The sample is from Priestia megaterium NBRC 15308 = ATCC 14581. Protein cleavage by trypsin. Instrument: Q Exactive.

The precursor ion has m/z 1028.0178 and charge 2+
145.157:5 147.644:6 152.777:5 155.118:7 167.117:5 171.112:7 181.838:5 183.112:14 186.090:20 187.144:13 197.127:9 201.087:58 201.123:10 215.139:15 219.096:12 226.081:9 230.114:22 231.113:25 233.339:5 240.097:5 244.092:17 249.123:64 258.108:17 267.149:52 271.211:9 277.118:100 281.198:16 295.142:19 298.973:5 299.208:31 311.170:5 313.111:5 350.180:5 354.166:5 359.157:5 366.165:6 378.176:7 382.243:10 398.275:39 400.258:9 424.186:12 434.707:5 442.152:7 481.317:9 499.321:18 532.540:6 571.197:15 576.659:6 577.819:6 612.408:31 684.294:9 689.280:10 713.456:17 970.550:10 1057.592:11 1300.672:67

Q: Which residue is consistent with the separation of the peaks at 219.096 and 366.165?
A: The gap amounts to 147.069; the matching residue is phenylalanine (F) at residue mass 147.068.

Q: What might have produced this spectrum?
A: KAVVTLTQESNEIEFFEA (confidence 0.99)

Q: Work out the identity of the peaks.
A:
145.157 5 ?
147.644 6 ?
152.777 5 ?
155.118 7 ?
167.117 5 ?
171.112 7 ?
181.838 5 ?
183.112 14 b2-NH3
186.090 20 ?
187.144 13 ?
197.127 9 ?
201.087 58 y2-H2O
201.123 10 ?
215.139 15 ?
219.096 12 y2
226.081 9 ?
230.114 22 ?
231.113 25 ?
233.339 5 ?
240.097 5 ?
244.092 17 ?
249.123 64 ?
258.108 17 ?
267.149 52 ?
271.211 9 a3
277.118 100 ?
281.198 16 b3-H2O
295.142 19 ?
298.973 5 ?
299.208 31 b3
311.170 5 ?
313.111 5 ?
350.180 5 ?
354.166 5 ?
359.157 5 int(TQE)
366.165 6 y3
378.176 7 ?
382.243 10 ?
398.275 39 b4
400.258 9 ?
424.186 12 int(EFF)
434.707 5 ?
442.152 7 ?
481.317 9 b5-H2O
499.321 18 b5
532.540 6 ?
571.197 15 ?
576.659 6 ?
577.819 6 ?
612.408 31 b6
684.294 9 ?
689.280 10 ?
713.456 17 b7
970.550 10 b9
1057.592 11 b10
1300.672 67 b12

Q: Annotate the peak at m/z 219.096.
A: The peak at m/z 219.096 is y2: the last 2 residues (EA), charge 1+.

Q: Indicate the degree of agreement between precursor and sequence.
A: Calculated m/z 1028.0177 implies an error of +0.1 ppm.

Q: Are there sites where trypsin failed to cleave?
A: Number missed: 1, directly after K1.

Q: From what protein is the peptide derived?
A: Large ribosomal subunit protein uL23 (rplW, A0A0B6ANY5), residues 78 to 95.